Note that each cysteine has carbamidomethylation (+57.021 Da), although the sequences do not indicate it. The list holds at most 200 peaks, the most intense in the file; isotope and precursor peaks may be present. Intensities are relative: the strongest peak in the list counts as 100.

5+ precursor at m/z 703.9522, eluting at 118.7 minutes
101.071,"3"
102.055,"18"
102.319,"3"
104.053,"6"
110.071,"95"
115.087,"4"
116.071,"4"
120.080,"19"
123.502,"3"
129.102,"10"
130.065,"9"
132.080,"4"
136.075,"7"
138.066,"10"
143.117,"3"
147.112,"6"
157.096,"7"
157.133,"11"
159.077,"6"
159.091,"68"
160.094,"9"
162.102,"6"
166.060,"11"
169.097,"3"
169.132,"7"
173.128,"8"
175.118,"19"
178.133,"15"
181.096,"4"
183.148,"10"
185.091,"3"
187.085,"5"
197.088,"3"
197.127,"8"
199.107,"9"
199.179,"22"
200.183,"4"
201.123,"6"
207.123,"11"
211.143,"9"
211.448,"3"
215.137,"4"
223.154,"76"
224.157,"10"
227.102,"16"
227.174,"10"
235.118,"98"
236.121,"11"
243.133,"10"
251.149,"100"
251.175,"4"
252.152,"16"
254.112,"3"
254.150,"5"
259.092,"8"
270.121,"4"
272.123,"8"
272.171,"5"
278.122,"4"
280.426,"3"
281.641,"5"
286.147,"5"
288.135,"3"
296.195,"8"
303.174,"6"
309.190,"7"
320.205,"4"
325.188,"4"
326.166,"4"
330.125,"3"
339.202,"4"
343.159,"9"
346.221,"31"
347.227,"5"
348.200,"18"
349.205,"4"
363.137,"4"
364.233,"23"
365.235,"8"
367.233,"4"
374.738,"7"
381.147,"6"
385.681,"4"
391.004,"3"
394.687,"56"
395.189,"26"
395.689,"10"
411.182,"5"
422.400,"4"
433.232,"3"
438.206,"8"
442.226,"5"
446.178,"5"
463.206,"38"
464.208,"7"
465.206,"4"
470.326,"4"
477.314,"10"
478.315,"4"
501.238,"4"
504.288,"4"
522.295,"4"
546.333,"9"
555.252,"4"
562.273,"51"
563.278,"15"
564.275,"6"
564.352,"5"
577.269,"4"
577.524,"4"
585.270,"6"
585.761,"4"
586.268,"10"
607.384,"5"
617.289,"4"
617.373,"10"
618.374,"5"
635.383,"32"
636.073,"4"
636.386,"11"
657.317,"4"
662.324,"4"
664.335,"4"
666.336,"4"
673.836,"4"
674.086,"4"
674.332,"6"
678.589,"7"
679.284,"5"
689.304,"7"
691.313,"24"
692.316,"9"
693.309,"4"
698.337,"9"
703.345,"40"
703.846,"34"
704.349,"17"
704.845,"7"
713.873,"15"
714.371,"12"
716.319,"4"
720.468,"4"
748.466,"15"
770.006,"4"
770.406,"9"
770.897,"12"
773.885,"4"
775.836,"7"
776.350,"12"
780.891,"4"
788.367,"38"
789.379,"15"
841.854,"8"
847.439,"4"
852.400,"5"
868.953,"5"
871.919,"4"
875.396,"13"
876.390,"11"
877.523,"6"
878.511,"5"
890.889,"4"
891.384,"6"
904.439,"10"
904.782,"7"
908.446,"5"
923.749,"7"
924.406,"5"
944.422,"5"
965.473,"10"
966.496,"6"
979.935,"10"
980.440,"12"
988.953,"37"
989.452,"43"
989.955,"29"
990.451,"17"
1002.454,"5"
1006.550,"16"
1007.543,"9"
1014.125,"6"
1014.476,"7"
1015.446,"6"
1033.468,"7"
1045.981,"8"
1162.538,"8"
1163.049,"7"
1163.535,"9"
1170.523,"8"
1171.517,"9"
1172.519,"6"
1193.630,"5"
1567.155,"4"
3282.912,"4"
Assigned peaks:
imm Q: 101.071
imm E: 102.055
imm M: 104.053
imm H: 110.071
internal SP-28: 157.096
internal SA: 159.077
imm W: 159.091
imm W 13C: 160.094
internal PV-28: 169.132
internal LS-28: 173.128
y1: 175.118
internal IP-28: 183.148
internal SP: 185.091
internal PV: 197.127
internal PE-28: 199.107
internal LI-28: 199.179
internal LI-28 13C: 200.183
internal LS: 201.123
internal PH-28: 207.123
internal IP: 211.143
internal IE-28: 215.137
a2: 223.154
a2 13C: 224.157
internal PE: 227.102
internal LI: 227.174
internal PH: 235.118
internal PH 13C: 236.121
internal IE: 243.133
b2: 251.149
b2 13C: 252.152
internal EE: 259.092
y4^2+: 281.641
y2-17: 286.147
internal PVV: 296.195
y2: 303.174
b6-18^2+: 309.190
internal PEV: 326.166
internal GTSP: 343.159
b3-18: 346.221
b3-18 13C: 347.227
internal PHI: 348.200
internal PHI 13C: 349.205
b3: 364.233
b3 13C: 365.235
b7^2+: 374.738
internal HQD: 381.147
y6-18^2+: 385.681
y6^2+: 394.687
y6^2+ 13C: 395.189
y6^2+ 13C2: 395.689
y7^2+: 438.206
y3-17: 446.178
y3: 463.206
y3 13C: 464.208
b4: 477.314
b4 13C: 478.315
b5-18: 546.333
y4: 562.273
y4 13C: 563.278
b5: 564.352
y10^2+: 585.761
b6-18: 617.373
b6-18 13C: 618.374
b6: 635.383
b6 13C: 636.386
y5: 691.313
y5 13C: 692.316
b12^2+: 713.873
b12^2+ 13C: 714.371
a7: 720.468
b7: 748.466
y13^2+: 775.836
y6: 788.367
y7: 875.396
y15^2+: 890.889
y15^2+ 13C: 891.384
y17^2+: 988.953
y17^2+ 13C: 989.452
y17^2+ 13C2: 989.955
y17^2+ 13C3: 990.451
b9: 1006.550
y9: 1033.468
y20^2+: 1162.538
y20^2+ 13C: 1163.049
y10: 1170.523
y10 13C: 1171.517
y10 13C2: 1172.519
Suggested sequence: HLILSAIEEWPHIPVVMHQDHGTSPEVCQR
Confidence: almost certain
Competing matches: nothing close
Modifications: only the fixed ones
Molecular formula: C155H239N45O45S2
Calculated mass: 3514.7238 Da
Mass error: +0.2 ppm
Explained intensity: 68%
Bond coverage: 21 of 29
Measured neutral mass: 3514.725 Da

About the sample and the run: Protein digestion was performed with trypsin. Acquisition: HCD on Q Exactive.